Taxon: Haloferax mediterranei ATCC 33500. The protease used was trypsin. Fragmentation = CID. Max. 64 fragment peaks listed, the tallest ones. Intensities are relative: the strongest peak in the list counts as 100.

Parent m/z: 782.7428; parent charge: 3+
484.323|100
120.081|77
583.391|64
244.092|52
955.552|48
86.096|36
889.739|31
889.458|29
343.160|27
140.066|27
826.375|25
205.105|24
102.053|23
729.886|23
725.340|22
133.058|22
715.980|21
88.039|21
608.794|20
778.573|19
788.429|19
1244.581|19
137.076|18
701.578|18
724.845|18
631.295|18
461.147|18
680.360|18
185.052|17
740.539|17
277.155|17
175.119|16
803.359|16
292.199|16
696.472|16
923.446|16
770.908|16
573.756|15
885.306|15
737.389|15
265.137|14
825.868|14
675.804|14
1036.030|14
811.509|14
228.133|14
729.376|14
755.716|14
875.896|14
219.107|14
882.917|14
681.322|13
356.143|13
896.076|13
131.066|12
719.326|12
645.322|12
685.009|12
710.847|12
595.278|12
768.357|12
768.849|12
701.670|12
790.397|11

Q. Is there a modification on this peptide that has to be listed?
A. No, none to report.

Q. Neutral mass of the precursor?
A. Neutral mass = 3 × (m/z − 1.00728) = 2345.207 Da.

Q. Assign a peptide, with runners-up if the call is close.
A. LYGVGHYVPEEFGSDLVPLVR
Assignment confidence: firm, 99%

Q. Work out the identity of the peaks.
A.
- 86.096: Imm-L/I
- 88.039: Imm-D
- 102.053: Imm-E
- 120.081: Imm-F
- 175.119: y1
- 277.155: b2
- 292.199: y5^2+
- 356.143: internal PEE
- 484.323: y4
- 583.391: y5
- 696.472: y6
- 724.845: b13^2+
- 729.376: y13^2+
- 768.357: b14^2+
- 790.397: b7
- 811.509: y7
- 825.868: b15^2+
- 826.375: b15^2+ 13C
- 889.458: b8
- 955.552: y9
- 1244.581: b11